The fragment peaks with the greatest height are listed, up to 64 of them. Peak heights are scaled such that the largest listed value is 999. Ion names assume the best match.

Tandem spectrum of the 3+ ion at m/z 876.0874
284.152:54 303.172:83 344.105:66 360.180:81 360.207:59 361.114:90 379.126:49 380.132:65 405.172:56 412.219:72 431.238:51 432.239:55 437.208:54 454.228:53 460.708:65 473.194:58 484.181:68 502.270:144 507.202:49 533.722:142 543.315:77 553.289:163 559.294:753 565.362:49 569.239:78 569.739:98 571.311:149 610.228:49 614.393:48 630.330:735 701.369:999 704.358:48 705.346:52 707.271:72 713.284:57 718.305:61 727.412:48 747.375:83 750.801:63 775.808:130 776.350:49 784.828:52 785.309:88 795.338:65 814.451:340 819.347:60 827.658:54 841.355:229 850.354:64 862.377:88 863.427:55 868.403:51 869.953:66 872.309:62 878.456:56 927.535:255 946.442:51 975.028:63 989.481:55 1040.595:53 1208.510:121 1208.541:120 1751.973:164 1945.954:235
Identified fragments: {"431.238": "y4", "502.270": "y5", "559.294": "y6", "630.330": "y7", "701.369": "y8", "814.451": "y9", "927.535": "y10", "571.311": "b6", "862.377": "b8", "1208.510": "b12", "454.228": "b5-H2O", "543.315": "a6", "379.126": "internal-SM[Oxidation]GS"}
Best hit: SPVSTVC[Carbamidomethyl]MGM[Oxidation]AASM[Oxidation]GSLLLAAGAAGQR (85%)
Mods: carbamidomethylation on C7, oxidation on M10 and oxidation on M14
Molecular formula: C106H184N32O37S4
Calculated monoisotopic mass: 2625.2383 Da
Mass error: +0.8 ppm
Protein: ATP-dependent Clp protease proteolytic subunit (clpP, B8GX16)
Protein positions: 94-120
Taxon: Caulobacter vibrioides

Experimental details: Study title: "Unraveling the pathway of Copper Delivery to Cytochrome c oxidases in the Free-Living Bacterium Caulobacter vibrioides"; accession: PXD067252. Sample origin: Caulobacter vibrioides NA1000. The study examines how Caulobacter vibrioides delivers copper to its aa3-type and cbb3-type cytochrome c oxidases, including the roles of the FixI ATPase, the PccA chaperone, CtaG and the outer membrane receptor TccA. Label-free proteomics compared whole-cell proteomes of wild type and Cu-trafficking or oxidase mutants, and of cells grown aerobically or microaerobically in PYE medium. Conditions of this sample: strain: NA1000; material: whole cells. Proteins were digested with trypsin. Spectra from timsTOF Pro.